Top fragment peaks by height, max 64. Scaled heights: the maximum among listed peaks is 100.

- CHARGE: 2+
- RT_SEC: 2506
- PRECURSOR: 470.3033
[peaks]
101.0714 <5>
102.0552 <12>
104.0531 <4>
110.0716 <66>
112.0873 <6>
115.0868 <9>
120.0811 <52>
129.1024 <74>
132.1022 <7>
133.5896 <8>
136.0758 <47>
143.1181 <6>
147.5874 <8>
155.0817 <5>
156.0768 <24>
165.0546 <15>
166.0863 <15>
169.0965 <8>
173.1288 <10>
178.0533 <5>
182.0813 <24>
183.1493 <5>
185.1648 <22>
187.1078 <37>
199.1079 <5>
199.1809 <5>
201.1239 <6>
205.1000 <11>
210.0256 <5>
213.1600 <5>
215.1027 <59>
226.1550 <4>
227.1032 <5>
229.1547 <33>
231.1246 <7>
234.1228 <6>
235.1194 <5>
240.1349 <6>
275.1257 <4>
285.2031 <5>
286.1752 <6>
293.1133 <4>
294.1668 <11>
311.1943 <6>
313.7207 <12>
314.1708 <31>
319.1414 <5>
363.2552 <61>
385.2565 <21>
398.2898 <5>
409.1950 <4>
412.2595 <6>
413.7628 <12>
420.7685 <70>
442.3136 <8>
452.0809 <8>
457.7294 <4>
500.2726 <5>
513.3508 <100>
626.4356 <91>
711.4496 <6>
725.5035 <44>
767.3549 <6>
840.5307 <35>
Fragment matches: 132.1022 -> y1 +L | 229.1547 -> y2 +P | 385.2565 -> y3 +R | 513.3508 -> y4 +K | 626.4356 -> y5 +I | 313.7207 -> y5^2+ | 725.5035 -> y6 +V | 363.2552 -> y6^2+ | 840.5307 -> y7 +D | 420.7685 -> y7^2+ | 215.1027 -> b2 +VD | 314.1708 -> b3 +V | 711.4496 -> b6 +IKR | 412.2595 -> y7-NH3^2+ | 187.1078 -> a2 | 286.1752 -> a3 | 185.1648 -> internal VI-CO | 213.1600 -> internal VI | 285.2031 -> internal KR | 398.2898 -> internal IKR | 112.0873 -> Imm-R-NH3
Assignment: VDVIKRPL
Match probability: 0.99
PTMs: none; Formula: C43H78N12O11; Calculated monoisotopic mass: 938.5913 Da; Bond coverage: 7 of 7; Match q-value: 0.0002; Protein match: Sorbin and SH3 domain-containing protein 1 (SORBS1, Q9BX66); Residues: 923-930; Species: Homo sapiens; Precursor neutral mass: 938.592 Da; Order taken from the database: none

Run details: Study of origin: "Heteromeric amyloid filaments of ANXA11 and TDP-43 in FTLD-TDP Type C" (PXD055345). Sample organism: Homo sapiens. Recorded for this sample: material: prefrontal cortex, sarkosyl-insoluble filament extract; clinical group: FTLD-TDP type C; extract: sarkosyl-insoluble, chymotrypsin digest; fraction: 3. Enzyme used for proteolysis: chymotrypsin. Acquisition details: instrument Q Exactive Plus, fragmentation HCD.